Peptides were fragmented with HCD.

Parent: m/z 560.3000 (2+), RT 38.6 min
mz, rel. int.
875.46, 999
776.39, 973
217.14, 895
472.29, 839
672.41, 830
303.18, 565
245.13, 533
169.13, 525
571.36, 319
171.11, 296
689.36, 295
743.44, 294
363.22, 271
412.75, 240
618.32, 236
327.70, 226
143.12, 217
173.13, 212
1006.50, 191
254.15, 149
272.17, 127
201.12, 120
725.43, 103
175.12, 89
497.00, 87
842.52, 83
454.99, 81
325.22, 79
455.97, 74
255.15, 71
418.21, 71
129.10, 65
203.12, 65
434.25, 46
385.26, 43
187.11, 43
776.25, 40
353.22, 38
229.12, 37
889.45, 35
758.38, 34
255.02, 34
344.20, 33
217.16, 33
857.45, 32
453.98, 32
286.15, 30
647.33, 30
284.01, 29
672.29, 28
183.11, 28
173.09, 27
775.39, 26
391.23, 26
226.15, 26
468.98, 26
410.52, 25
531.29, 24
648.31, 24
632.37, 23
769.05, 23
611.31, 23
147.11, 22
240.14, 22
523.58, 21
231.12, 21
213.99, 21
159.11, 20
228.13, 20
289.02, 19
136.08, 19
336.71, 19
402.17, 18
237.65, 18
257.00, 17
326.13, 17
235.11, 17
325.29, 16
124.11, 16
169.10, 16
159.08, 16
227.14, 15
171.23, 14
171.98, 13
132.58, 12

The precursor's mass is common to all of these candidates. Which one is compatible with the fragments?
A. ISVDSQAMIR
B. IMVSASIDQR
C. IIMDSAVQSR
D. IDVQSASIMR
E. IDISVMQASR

The answer is B, IMVSASIDQR. b and y ions that find a matching peak: 3 for A, 11 for B, 2 for C, 3 for D and 3 for E.

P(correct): 99%
Explained peaks: y8 = 875.46, y7 = 776.39, a2 = 217.14, y2 = 303.18, b2 = 245.13, y6 = 689.36, y5 = 618.32, internal SI-CO = 173.13, y9 = 1006.50, internal SI = 201.12, y1 = 175.12, y3 = 418.21, internal MV-CO = 203.12, internal VS = 187.11, internal ID = 229.12, y7-H2O = 758.38, b3 = 344.20, y8-H2O = 857.45, y2-NH3 = 286.15, internal SI-H2O = 183.11, y4 = 531.29, internal MV = 231.12, internal VS-CO = 159.11, internal VS-H2O = 169.10, internal SA = 159.08